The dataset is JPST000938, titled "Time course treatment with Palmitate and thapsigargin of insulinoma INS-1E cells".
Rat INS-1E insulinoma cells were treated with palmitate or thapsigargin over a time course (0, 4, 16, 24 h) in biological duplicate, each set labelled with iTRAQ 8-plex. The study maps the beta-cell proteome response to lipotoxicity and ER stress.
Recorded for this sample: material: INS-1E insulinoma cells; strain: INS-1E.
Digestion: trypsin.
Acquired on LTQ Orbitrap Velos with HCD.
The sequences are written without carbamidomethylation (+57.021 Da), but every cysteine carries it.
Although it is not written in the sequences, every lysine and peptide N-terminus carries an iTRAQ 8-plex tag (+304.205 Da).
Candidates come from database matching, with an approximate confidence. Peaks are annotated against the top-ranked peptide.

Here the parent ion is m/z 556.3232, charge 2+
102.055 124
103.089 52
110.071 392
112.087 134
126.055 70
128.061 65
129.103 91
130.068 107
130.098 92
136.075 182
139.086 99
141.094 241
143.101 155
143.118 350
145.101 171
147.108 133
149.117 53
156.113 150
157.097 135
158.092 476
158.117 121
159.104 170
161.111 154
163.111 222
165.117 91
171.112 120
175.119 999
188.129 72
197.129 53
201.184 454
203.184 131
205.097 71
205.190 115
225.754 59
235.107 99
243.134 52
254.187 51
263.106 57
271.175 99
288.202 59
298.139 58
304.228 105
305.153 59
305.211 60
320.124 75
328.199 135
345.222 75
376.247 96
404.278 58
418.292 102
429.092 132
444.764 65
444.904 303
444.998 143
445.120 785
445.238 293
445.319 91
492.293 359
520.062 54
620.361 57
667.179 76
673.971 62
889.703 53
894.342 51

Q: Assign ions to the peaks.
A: y1 (175.119), y1-NH3 (158.092), y4 (492.293), y3-NH3 (328.199), imm(R-NH3) (112.087), b1 (418.292), y2-NH3 (271.175), y3 (345.222), int. DFG (320.124), intact tag (305.211), y2 (288.202), b3 (620.361)

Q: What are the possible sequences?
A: LSDFGIR
Confidence: confident

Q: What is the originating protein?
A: SUMO-activating enzyme subunit 2 (Uba2, B1WC32, Rattus norvegicus), residues 505 to 511.

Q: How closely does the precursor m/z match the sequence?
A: The m/z calculates to 556.3243, so the error is -1.9 ppm.

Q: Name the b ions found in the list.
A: b1 and b3.

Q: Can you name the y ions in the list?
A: y1, y2, y3 and y4.